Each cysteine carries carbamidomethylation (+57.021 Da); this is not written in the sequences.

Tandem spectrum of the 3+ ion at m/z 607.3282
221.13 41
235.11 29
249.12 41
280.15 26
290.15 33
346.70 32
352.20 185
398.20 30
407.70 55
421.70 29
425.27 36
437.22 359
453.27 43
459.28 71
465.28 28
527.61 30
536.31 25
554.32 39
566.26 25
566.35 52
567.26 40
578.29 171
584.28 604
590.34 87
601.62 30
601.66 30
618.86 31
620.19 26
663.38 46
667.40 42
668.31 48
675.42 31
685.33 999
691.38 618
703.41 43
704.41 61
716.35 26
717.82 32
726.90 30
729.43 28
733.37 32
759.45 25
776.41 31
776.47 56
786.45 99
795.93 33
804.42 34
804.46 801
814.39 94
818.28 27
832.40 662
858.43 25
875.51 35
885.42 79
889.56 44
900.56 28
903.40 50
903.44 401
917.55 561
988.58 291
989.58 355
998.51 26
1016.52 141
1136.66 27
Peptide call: TIHPELLLAFTFFDR, near certain
Modifications: none | Theoretical neutral mass: 1818.9669 Da | Precursor error: -2.2 ppm | Bonds covered: 10 of 14 | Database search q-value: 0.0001 | Measured neutral mass: 1818.963 Da | Stretches of unproven order: T1-H3, P4-E5, D14-R15
Labelled peaks: y2 +DR at 290.15, y3 +F at 437.22, y4 +F at 584.28, y5 +T at 685.33, y6 +F at 832.40, y7 +A at 903.44, y8 +L at 1016.52, b3 +TIH at 352.20, b5 +PE at 578.29, b6 +L at 691.38, b7 +L at 804.46, b8 +L at 917.55, b8++ at 459.28, b9 +A at 988.58, b11++ +FT at 618.86, y4-NH3 at 567.26, y5-NH3 at 668.31, y6-H2O at 814.39, y6-H2O++ at 407.70, y7-H2O at 885.42, y8-H2O at 998.51, b7-H2O at 786.45, a6 at 663.38, a7 at 776.47, a8 at 889.56, int(FT-CO) at 221.13, int(FT) at 249.12, int(PELL) at 453.27, int(PELLL) at 566.35, b9 M+1 at 989.58

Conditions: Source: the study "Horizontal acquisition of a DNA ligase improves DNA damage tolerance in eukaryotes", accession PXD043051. Species of origin: Adineta vaga. Sample conditions: material: whole animal soluble protein extract. Digested with trypsin. Acquisition instrument: timsTOF Pro.